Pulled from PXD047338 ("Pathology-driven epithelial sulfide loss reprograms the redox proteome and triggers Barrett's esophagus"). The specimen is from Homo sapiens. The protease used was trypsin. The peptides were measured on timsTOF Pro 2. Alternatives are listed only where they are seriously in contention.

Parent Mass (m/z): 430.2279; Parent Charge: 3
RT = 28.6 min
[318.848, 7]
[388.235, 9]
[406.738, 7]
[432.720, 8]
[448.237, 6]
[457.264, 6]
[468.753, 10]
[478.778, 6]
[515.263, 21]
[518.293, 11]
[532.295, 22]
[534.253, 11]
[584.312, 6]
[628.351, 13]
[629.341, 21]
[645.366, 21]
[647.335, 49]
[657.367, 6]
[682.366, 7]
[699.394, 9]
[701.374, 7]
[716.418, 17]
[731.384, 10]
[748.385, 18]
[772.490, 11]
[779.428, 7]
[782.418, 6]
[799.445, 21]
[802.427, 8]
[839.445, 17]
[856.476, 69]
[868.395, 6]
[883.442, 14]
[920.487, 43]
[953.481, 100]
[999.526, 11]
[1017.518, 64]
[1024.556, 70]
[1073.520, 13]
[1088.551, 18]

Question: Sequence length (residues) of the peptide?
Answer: Its length is 13 residues.

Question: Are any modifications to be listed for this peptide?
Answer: Yes, report oxidation on M6.

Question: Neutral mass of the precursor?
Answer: 1287.662 Da, where the mass equals 3 times (m/z − 1.00728).

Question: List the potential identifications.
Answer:
#1 SLAPGM(ox)ALGSGRR | 99%

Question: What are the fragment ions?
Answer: 388.235 = y3 | 457.264 = y4-H2O | 515.263 = y5-NH3 | 532.295 = y5 | 628.351 = y6-NH3 | 699.394 = y7-NH3 | 716.418 = y7 | 799.445 = y8-CH4SO | 856.476 = y9-CH4SO | 883.442 = b10-H2O | 920.487 = y9 | 999.526 = y10-H2O | 1017.518 = y10 | 1024.556 = y11-CH4SO | 1088.551 = y11

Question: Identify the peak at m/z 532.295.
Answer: Assignment for m/z 532.295: y5, i.e. the last 5 residues (GSGRR), charge 1+.

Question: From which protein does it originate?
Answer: Ladinin-1 (LAD1, O00515), residues 242 to 254.